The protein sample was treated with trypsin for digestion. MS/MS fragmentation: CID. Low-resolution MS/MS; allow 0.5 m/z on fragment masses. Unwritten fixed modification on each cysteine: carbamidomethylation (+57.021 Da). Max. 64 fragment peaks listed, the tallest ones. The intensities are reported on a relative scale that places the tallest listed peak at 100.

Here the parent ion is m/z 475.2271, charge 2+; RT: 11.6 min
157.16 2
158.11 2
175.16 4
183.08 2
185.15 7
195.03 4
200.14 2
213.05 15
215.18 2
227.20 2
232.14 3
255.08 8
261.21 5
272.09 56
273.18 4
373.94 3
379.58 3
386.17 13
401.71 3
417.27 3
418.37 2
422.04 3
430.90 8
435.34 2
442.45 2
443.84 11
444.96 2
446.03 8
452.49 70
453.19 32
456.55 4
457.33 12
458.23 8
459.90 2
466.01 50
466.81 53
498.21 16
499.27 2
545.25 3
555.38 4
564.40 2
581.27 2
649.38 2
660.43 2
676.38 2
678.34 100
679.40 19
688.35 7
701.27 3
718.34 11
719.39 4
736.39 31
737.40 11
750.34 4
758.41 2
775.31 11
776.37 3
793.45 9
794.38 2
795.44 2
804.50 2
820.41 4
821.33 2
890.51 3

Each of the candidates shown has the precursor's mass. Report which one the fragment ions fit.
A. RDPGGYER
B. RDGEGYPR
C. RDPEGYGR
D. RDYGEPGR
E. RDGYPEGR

RDPEGYGR, choice C.

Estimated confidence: 0.99
Annotation:
mz,ion
157.16,y1-H2O
158.11,y1-NH3
175.16,y1
232.14,y2
255.08,b2-NH3
272.09,b2
452.49,y4
466.01,precursor-H2O^2
498.21,b4
499.27,b4+i
555.38,b5
581.27,y5
660.43,y6-H2O
678.34,y6
679.40,y6+i
701.27,b6-NH3
718.34,b6
719.39,b6+i
758.41,b7-NH3
775.31,b7
793.45,y7
794.38,y7+i